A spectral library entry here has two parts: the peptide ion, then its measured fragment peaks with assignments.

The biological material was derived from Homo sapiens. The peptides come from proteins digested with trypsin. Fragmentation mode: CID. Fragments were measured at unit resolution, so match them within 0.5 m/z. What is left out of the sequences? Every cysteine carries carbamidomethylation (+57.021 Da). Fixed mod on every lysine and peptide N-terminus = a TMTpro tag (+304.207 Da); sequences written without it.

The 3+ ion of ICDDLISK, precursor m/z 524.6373
<peaks>
317.27=1
326.34=10 = y3++
404.93=2
432.36=2
433.33=2
434.42=1
441.83=1
447.43=2
450.36=1
451.47=20 = y1
452.50=3
461.39=59 = b5++
469.19=2
470.23=2
470.91=1
494.99=3
500.08=1
502.81=1
503.92=8
505.22=2
508.98=6 = b6-H2O++
512.85=10
515.71=6
517.86=23 = b6++
518.85=6
533.38=3
534.41=3
537.58=8
538.50=100 = y2
539.58=9 = y2 M+1
552.66=3
561.51=47 = b7++
569.94=2
570.69=4
597.19=2
598.23=1
613.77=1
616.59=3
617.63=1
622.37=4
633.46=1
651.59=8 = y3
808.52=8 = b4
920.76=3
921.63=45 = b5
922.60=11 = b5 M+1
923.47=1
938.69=1
939.63=1
</peaks>
ID confidence: strong